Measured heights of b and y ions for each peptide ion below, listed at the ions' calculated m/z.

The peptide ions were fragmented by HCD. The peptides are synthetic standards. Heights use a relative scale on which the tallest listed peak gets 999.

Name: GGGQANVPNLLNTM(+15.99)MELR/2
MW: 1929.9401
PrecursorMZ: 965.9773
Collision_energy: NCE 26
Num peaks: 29
172.072 3 b3
175.119 26 y1
288.203 20 y2
300.130 32 b4
371.167 45 b5
417.246 13 y3
485.210 49 b6
584.279 427 b7
674.342 65 y11 2+
681.331 6 b8
695.321 20 y5
723.876 21 y12 2+
780.897 4 y13 2+
796.369 46 y6
816.416 19 y14 2+
880.445 6 y15 2+
908.458 45 b10
908.956 6 y16 2+
910.412 115 y7
937.467 12 y17 2+
1021.543 38 b11
1023.496 90 y8
1135.585 9 b12
1136.580 30 y9
1250.623 21 y10
1347.676 999 y11
1446.744 53 y12
1560.787 44 y13
1631.824 7 y14

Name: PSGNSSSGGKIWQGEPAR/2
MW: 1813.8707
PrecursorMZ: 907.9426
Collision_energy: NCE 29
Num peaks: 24
175.119 195 y1
185.092 101 b2
343.209 999 y3
356.156 331 b4
443.188 141 b5
472.251 125 y4
529.273 643 y5
657.331 338 y6
686.852 94 y13 2+
730.368 102 y14 2+
815.900 568 y16 2+
843.411 995 y7
859.390 913 b10
859.416 913 y17 2+
956.495 556 y8
972.474 302 b11
1084.590 126 y9
1141.611 228 y10
1158.554 171 b12
1198.633 495 y11
1285.665 386 y12
1372.697 340 y13
1459.729 170 y14
1472.676 222 b15

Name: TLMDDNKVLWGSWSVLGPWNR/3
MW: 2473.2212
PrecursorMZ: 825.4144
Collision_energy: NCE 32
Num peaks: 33
175.119 67 y1
215.139 255 b2
286.651 54 y4 2+
289.162 28 y2
315.161 12 y5 2+
346.180 17 b3
459.223 11 b8 2+
461.206 13 b4
475.241 21 y3
572.294 306 y4
576.233 19 b5
608.805 17 b10 2+
629.315 999 y5
680.832 15 b12 2+
690.276 20 b6
742.399 525 y6
773.872 12 b13 2+
817.388 39 b14 2+
818.371 28 b7
841.468 173 y7
917.440 86 b8
928.500 362 y8
1030.524 123 b9
1114.579 71 y9
1130.552 32 y19 2+
1201.611 41 y10
1216.603 48 b10
1258.633 104 y11
1273.625 33 b11
1360.657 38 b12
1444.712 56 y12
1557.796 41 y13
1656.865 16 y14

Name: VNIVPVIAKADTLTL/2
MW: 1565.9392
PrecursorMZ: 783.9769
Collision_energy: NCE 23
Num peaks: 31
132.102 5 y1
214.119 336 b2
233.150 88 y2
327.203 999 b3
346.234 6 y3
426.271 384 b4
447.281 3 y4
523.324 11 b5
571.345 90 y11 2+
611.364 6 b12 2+
620.879 30 y12 2+
622.392 13 b6
633.345 2 y6
667.906 5 b13 2+
677.421 1 y13 2+
718.430 11 b14 2+
735.476 16 b7
761.440 24 y7
806.513 8 b8
832.477 36 y8
934.608 1 b9
945.562 29 y9
1005.646 3 b10
1044.630 13 y10
1120.672 6 b11
1141.683 750 y11
1221.720 10 b12
1240.751 49 y12
1334.804 17 b13
1353.835 12 y13
1467.878 1 y14

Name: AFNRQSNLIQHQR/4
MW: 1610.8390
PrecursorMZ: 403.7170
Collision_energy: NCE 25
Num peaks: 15
175.119 400 y1
219.113 151 b2
220.622 55 y3 2+
284.651 38 y4 2+
303.178 116 y2
341.193 121 y5 2+
397.735 99 y6 2+
440.236 360 y3
454.757 62 y7 2+
465.252 999 y11 3+
498.273 71 y8 2+
514.275 685 y12 3+
568.295 712 y4
617.315 34 b5
681.379 185 y5

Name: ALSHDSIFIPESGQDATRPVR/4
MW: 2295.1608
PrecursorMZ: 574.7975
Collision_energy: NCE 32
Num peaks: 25
175.119 32 y1
185.128 4 b2
306.143 3 b6 2+
350.217 49 y6 2+
371.240 21 y3
407.730 3 y7 2+
409.219 8 b4
436.219 7 b8 2+
438.225 400 y12 3+
471.759 7 y8 2+
475.920 6 y13 3+
500.270 38 y9 2+
524.246 20 b5
543.786 276 y10 2+
608.307 183 y11 2+
611.278 43 b6
649.325 8 b12 2+
656.834 999 y12 2+
699.426 20 y6
713.376 26 y13 2+
724.362 117 b7
786.910 6 y14 2+
843.452 24 y15 2+
871.431 213 b8
984.515 37 b9

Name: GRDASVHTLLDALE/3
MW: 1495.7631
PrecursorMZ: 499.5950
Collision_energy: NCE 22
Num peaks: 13
148.060 329 y1
261.145 51 y2
332.182 2 y3
412.704 17 b8 2+
469.246 37 b9 2+
525.788 36 b10 2+
583.302 230 b11 2+
586.294 5 b6
618.820 999 b12 2+
675.362 322 b13 2+
723.353 4 b7
824.401 4 b8
937.485 3 b9

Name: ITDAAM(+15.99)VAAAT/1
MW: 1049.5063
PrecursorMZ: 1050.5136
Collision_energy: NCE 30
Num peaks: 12
191.103 17 y2
215.139 66 b2
330.166 188 b3
333.177 21 y4
401.203 233 b4
472.240 591 b5
579.281 29 y6
619.276 999 b6
718.344 559 b7
789.381 453 b8
860.418 298 b9
931.455 64 b10

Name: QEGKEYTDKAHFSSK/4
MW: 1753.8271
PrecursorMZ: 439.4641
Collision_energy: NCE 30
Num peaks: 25
147.113 281 y1
226.119 107 y6 3+
234.145 309 y2
234.626 167 y4 2+
258.108 35 b2
303.156 214 y5 2+
321.177 472 y3
338.674 154 y6 2+
340.842 171 y9 3+
395.196 237 y10 3+
402.722 474 y7 2+
438.210 79 y11 3+
460.235 539 y8 2+
468.245 597 y4
480.909 70 y12 3+
499.916 526 y13 3+
510.759 999 y9 2+
536.914 519 b14 3+
542.930 97 y14 3+
592.291 353 y10 2+
605.304 293 y5
656.812 235 y11 2+
676.341 308 y6
804.436 78 y7
919.463 43 y8

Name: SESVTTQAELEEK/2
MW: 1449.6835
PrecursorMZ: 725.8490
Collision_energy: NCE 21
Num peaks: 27
147.113 70 y1
217.082 437 b2
276.155 151 y2
304.114 295 b3
403.182 206 b4
405.198 171 y3
474.238 3 y8 2+
504.230 172 b5
518.282 159 y4
524.761 69 y9 2+
574.296 35 y10 2+
605.278 51 b6
617.812 290 y11 2+
647.325 152 y5
682.333 18 y12 2+
718.362 357 y6
733.336 71 b7
804.373 53 b8
846.420 264 y7
933.416 48 b9
947.468 479 y8
1046.500 50 b10
1048.516 999 y9
1147.584 152 y10
1175.543 40 b11
1234.616 336 y11
1304.585 32 b12

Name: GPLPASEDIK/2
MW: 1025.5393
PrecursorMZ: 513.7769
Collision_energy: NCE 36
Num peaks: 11
147.113 92 y1
155.081 999 b2
260.197 239 y2
268.166 85 b3
375.224 82 y3
380.198 114 y7 2+
504.266 41 y4
591.298 181 y5
662.336 159 y6
759.388 896 y7
872.472 81 y8

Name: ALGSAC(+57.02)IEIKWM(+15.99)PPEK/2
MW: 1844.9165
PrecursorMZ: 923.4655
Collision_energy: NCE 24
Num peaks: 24
147.113 101 y1
373.208 78 y3
400.219 72 b5
470.261 999 y4
560.250 117 b6
617.296 202 y5
673.334 207 b7
723.860 242 y11 2+
759.378 210 y12 2+
802.376 306 b8
802.894 153 y13 2+
803.376 401 y6
831.405 620 y14 2+
850.413 114 b15 2+
887.947 107 y15 2+
931.471 422 y7
1043.555 111 b10
1044.555 262 y8
1173.597 454 y9
1229.635 194 b11
1376.670 597 b12
1446.712 157 y11
1517.749 82 y12
1661.803 43 y14